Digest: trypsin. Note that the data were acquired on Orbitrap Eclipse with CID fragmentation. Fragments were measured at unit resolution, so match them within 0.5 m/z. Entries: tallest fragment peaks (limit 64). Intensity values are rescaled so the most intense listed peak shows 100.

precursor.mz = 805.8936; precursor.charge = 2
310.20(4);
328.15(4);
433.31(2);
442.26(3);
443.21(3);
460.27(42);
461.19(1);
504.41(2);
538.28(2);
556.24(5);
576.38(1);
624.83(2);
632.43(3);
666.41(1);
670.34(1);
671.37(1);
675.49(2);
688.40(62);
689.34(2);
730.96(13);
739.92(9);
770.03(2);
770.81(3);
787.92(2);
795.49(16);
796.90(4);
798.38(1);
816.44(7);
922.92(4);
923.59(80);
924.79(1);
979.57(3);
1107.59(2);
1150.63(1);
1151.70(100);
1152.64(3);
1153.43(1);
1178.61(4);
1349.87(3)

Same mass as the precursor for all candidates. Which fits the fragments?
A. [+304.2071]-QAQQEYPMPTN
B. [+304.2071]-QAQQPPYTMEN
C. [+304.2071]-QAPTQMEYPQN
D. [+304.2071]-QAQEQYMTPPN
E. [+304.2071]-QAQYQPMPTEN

E, peptide [+304.2071]-QAQYQPMPTEN. Matching b and y ions: 6 for A, 7 for B, 4 for C, 6 for D and 13 for E.

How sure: 0.99
Assignments:
| m/z | ion |
|---|---|
| 433.31 | b1+ |
| 442.26 | y4-H2O+ |
| 443.21 | y4-NH3+ |
| 460.27 | y4+ |
| 461.19 | y4+ isotope |
| 504.41 | b2+ |
| 632.43 | b3+ |
| 670.34 | y6-H2O+ |
| 688.40 | y6+ |
| 689.34 | y6+ isotope |
| 795.49 | b4+ |
| 796.90 | precursor-H2O++ |
| 816.44 | y7+ |
| 923.59 | b5+ |
| 979.57 | y8+ |
| 1151.70 | b7+ |
| 1152.64 | b7+ isotope |
| 1178.61 | y10+ |
| 1349.87 | b9+ |